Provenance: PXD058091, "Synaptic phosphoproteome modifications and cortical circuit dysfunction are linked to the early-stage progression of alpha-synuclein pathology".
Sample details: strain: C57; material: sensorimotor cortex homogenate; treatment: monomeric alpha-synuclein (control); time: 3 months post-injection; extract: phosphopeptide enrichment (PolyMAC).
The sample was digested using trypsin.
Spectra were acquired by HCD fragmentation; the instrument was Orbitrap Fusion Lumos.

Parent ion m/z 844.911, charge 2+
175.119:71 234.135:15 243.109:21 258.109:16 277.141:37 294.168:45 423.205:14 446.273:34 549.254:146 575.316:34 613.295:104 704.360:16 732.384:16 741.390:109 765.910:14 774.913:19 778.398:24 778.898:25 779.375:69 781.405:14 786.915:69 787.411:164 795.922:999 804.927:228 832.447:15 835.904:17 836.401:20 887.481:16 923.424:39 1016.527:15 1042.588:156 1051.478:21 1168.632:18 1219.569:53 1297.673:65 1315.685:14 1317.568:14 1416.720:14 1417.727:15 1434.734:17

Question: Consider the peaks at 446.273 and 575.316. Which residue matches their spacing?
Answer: Observed 129.043, residue mass 129.043, matched to glutamate (E).

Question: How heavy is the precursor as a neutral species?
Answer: It is 1687.807 Da, since (m/z − 1.00728) × 2 gives that value.

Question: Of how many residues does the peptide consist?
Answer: 14 residues long.

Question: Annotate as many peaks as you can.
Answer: 175.12: y1 +R, 446.27: y4 +SLA, 575.32: y5 +E, 704.36: y6 +E, 832.45: y7 +K, 1042.59: y9 +PL, 294.17: b2 +HR, 423.21: b3 +E, 1168.63: y11-H3PO4, 1297.67: y12-H3PO4, 277.14: b2-NH3, 549.25: b5-H3PO4, 887.48: b8-H3PO4, 1016.53: b9-H3PO4, 1416.72: b13-H3PO4, 795.92: p-H3PO4²⁺, 835.90: p-H2O²⁺, 836.40: p-NH3²⁺, 1417.73: b13-H3PO4 iso1

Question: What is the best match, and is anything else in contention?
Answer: HREGS[+79.9663]PLKEESLAR
Confidence: confident

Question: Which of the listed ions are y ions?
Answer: y1, y4, y5, y6, y7 and y9.